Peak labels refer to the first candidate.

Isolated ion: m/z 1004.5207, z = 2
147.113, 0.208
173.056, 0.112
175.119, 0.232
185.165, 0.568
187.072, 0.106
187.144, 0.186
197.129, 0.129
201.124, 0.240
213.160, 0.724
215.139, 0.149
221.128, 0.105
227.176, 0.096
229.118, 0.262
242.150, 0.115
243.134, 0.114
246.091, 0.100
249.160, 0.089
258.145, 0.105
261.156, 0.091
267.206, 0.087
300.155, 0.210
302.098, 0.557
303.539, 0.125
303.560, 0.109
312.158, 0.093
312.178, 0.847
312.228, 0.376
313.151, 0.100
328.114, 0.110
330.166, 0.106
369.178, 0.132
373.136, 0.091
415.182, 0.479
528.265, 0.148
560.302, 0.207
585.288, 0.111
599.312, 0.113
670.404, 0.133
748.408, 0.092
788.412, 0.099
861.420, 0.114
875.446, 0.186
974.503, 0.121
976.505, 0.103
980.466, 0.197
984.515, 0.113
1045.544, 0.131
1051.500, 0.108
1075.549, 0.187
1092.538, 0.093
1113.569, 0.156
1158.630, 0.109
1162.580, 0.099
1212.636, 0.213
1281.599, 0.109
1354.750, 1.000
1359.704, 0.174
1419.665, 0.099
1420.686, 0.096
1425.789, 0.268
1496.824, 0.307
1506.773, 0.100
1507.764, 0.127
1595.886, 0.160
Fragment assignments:
* 175.119 = y1
* 185.165 = a2
* 213.160 = b2
* 670.404 = y5
* 1113.569 = y9
* 1212.636 = y10
* 1359.704 = y11
* 1506.773 = y12
* 1507.764 = y12 iso1
Peptide: VISMAFFVEENAPVIWR [very high, 99%]
PTMs: none
Chemical formula: C95H142N22O24S
Matched intensity: 20%
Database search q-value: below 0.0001
Measured neutral mass: 2007.027 Da
Order not shown by the fragments: V1-I2, S3-A5, E9-A12, P13-W16

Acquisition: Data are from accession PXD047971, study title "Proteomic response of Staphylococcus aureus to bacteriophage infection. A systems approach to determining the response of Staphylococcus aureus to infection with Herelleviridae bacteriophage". The analysed material came from Staphylococcus aureus. Recorded for this sample: strain: SA191REV (sequence type 239); material: cells; medium: LB. Protease for the digest: trypsin. The experiment used Q Exactive HF as its mass spectrometer.